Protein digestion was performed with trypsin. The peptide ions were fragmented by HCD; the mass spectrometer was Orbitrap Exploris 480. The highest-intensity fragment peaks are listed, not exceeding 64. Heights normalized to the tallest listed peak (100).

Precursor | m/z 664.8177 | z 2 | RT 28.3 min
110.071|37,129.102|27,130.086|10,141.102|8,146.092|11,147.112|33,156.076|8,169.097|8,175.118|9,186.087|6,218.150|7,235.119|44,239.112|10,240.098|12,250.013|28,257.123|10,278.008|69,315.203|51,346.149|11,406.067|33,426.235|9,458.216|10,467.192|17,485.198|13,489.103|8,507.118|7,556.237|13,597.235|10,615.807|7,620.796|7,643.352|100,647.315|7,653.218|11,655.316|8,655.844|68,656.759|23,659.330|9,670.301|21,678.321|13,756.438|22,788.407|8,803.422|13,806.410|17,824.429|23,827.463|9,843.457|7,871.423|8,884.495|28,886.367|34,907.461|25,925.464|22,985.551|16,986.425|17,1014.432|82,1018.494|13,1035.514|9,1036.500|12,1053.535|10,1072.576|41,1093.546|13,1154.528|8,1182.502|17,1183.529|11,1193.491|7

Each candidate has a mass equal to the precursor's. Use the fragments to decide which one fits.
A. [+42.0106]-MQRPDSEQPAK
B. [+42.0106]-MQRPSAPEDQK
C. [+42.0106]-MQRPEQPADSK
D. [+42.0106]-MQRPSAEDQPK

The peptide is [+42.0106]-MQRPDSEQPAK (A). b and y ions matched: 11 for A, 4 for B, 4 for C and 4 for D.

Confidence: 99%
Fragment matches:
y1-H2O: 129.102
y1-NH3: 130.086
y1: 147.112
y2: 218.150
y3: 315.203
y4-NH3: 426.235
b3: 458.216
b9++: 556.237
y6: 659.330
b5: 670.301
y8: 871.423
b7: 886.367
b8: 1014.432
a10: 1154.528
b10: 1182.502
Looks chimeric with: QQSTGAIPATQAR, charge 2, m/z 664.85; its peaks: y1 175.118, b2 257.123, y6 643.352, y7 756.438, y9 884.495, y11 1072.576